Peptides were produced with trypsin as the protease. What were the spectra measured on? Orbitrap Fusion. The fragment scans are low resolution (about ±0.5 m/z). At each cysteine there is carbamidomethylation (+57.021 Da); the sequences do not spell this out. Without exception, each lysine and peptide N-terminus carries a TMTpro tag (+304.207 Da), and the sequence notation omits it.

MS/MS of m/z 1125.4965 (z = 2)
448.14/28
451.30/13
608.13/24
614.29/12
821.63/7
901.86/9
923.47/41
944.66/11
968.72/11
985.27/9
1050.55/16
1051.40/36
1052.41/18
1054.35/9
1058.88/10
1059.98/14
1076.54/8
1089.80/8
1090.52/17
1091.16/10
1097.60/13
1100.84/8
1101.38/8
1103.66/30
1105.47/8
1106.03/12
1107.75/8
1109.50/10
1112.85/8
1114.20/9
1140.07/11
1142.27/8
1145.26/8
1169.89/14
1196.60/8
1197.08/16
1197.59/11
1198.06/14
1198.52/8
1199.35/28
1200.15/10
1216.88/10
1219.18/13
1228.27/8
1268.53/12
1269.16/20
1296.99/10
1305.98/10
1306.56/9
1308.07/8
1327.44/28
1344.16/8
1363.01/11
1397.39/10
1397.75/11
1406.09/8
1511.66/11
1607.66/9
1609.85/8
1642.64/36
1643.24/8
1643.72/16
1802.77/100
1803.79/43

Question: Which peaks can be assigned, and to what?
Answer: 448.14 = y4, 608.13 = y5, 923.47 = b5, 1051.40 = b6, 1052.41 = b6 13C, 1090.52 = b7-H2O, 1142.27 = y9, 1199.35 = y10, 1268.53 = b8, 1327.44 = y11, 1397.75 = b9, 1511.66 = b10, 1642.64 = b11, 1802.77 = b12, 1803.79 = b12 13C

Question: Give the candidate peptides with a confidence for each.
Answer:
  LQFMVQGCENMCPSMN 99%